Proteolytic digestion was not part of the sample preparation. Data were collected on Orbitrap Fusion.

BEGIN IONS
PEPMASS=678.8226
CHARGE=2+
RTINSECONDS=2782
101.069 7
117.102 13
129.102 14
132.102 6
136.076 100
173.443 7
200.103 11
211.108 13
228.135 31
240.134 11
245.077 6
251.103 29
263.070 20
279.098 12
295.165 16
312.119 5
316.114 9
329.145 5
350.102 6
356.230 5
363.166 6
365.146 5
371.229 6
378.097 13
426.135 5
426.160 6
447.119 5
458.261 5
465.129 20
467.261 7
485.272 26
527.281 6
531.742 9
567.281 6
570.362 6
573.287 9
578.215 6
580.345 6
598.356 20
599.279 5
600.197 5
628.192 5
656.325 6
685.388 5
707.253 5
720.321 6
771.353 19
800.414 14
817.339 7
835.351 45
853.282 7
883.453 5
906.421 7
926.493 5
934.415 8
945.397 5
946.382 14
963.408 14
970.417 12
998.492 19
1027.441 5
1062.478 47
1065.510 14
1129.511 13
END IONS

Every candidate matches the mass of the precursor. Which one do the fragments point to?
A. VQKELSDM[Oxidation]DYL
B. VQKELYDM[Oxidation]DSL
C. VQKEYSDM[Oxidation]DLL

Option A, VQKELSDM[Oxidation]DYL.

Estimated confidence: secure
Peak annotations: {"136.076": "imm(Y)", "1062.478": "b9", "228.135": "b2", "485.272": "b4", "465.129": "SDM[Oxidation]D internal", "598.356": "b5", "295.165": "y2", "800.414": "b7", "1065.510": "y9-CH4SO", "378.097": "DM[Oxidation]D internal", "211.108": "b2-NH3", "1129.511": "y9", "531.742": "b9 2+", "467.261": "b4-H2O", "371.229": "KEL internal", "350.102": "SDM[Oxidation] internal", "570.362": "a5", "132.102": "y1", "580.345": "b5-H2O", "685.388": "b6", "458.261": "KELS internal", "426.135": "M[Oxidation]DY internal", "356.230": "b3", "883.453": "b8-CH4SO"}